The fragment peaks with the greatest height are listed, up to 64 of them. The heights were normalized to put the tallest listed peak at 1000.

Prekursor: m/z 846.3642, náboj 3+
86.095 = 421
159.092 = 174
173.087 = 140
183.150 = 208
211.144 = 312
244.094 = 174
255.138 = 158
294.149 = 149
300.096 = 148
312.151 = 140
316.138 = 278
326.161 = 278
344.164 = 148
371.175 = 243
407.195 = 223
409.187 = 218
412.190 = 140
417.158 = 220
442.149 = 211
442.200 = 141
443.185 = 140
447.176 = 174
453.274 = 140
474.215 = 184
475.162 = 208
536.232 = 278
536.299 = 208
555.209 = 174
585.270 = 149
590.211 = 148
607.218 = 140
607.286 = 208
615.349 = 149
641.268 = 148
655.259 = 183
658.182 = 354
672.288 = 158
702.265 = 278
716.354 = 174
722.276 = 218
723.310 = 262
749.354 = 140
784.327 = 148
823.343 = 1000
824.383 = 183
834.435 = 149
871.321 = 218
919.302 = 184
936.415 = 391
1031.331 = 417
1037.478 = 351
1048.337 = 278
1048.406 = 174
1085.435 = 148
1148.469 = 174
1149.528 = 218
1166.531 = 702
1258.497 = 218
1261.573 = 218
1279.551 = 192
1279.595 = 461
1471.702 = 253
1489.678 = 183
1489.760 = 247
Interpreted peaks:
* 407.195 = y3 +MEK
* 536.232 = y4 +E
* 607.286 = y5 +A
* 823.343 = y7 +TD
* 1037.478 = y9 +TL
* 1166.531 = y10 +E
* 1279.595 = y11 +L
* 1489.760 = y13 +PL
* 702.265 = b7
* 1258.497 = b11
* 1261.573 = y11-H2O
* 442.149 = b5-NH3
* 871.321 = b8-NH3
* 244.094 = internal-GDA
* 371.175 = internal-C(cam)PL
* 417.158 = internal-TDAE
* 86.095 = imm(L/I)
* 159.092 = imm(W)
Candidate peptides: {"NTGDADQWC(cam)PLLETLTDAEMEK": 0.90}
Modifications: carbamidomethylation on C9
Elemental formula: C106H165N27O41S2
Share of listed intensity explained: 39%
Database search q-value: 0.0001
Source protein: SWI/SNF-related matrix-associated actin-dependent regulator of chromatin subfamily B member 1 (SMARCB1, Q12824)
Observed mass: 2536.071 Da
Stretches of unproven order: N1-Q7, W8-C9, P10-L11, T14-L15, T16-D17, M20-K22

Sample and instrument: In terms of species, the sample is from Homo sapiens. Sample conditions: strain: 201B7 induced pluripotent stem cell line (passage 32); material: cell lysate tryptic digest. Protein cleavage by trypsin. Instrument: TripleTOF 5600.